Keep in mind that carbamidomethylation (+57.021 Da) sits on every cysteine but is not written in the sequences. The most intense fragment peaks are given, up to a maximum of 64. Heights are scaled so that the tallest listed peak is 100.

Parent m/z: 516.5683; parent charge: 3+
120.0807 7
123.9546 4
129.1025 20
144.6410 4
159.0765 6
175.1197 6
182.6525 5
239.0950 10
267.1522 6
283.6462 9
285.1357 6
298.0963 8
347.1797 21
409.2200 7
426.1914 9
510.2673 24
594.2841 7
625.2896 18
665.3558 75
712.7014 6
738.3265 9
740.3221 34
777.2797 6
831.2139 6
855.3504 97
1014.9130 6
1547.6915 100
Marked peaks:
175.12,y1
409.22,y3
510.27,y4
625.29,y5
740.32,y6
855.35,y7
298.10,b2
426.19,b3
594.28,b5
347.18,b6²⁺
1547.69,p
120.08,imm. F
ID: HCKPAVDDDTFSR
Certainty: secure, 99%
Other candidates: n/a
Calculated mass: 1546.6834 Da | Mass error: -0.2 ppm | Share of listed intensity explained: 66% | Protein match: SWI/SNF-related matrix-associated actin-dependent regulator of chromatin subfamily E member 1-like isoform X1 (LOC113500358, A0A7E5W8B8) | Observed mass: 1546.683 Da | Order not shown by the fragments: H1-C2, P4-A5, F11-S12

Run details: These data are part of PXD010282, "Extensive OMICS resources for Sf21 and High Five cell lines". Species in the dataset: Spodoptera frugiperda and Trichoplusia ni. For digestion, trypsin was used. Fragments with a clear isotope pattern were recalculated as singly charged ions.